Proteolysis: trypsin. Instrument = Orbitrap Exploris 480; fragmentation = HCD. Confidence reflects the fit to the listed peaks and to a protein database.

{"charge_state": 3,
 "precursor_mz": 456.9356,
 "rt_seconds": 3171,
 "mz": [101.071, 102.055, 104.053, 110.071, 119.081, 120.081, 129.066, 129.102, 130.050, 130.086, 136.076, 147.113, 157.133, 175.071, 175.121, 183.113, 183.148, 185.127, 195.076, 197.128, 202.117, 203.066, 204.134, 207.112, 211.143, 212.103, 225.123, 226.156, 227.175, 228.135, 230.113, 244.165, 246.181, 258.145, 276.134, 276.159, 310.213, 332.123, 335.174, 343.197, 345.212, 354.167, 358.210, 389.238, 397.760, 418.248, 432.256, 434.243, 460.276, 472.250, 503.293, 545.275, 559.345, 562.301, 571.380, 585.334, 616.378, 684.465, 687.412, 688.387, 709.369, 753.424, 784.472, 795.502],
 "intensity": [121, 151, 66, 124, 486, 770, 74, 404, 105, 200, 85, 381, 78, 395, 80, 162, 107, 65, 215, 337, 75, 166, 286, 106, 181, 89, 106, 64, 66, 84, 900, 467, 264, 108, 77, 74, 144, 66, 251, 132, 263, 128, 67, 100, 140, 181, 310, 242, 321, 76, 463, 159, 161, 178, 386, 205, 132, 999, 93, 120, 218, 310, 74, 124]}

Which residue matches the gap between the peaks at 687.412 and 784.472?
The residue matching the gap of 97.060 is proline (P), residue mass 97.053.

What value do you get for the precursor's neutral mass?
Taking the proton mass 1.00728 off the m/z and then multiplying by 3 gives 1367.785 Da.

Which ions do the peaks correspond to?
y1 +R	175.12
y4 +GSL	432.26
y5 +A	503.29
y6 +I	616.38
y7 +A	687.41
y8 +P	784.47
b3 +KTQ	358.21
b4 +N	472.25
b5 +L	585.33
b7 +PA	753.42
b9-H2O²⁺	460.28
immonium Q	101.07

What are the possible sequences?
KTQNLPAIAGSLR, very high, 99%
Probable second peptide in the scan: DSFQVMGK/2 at m/z 456.22, with y1 147.11, b2 203.07, y2 204.13, y3 335.17, y4 434.24, y5 562.30, y6 709.37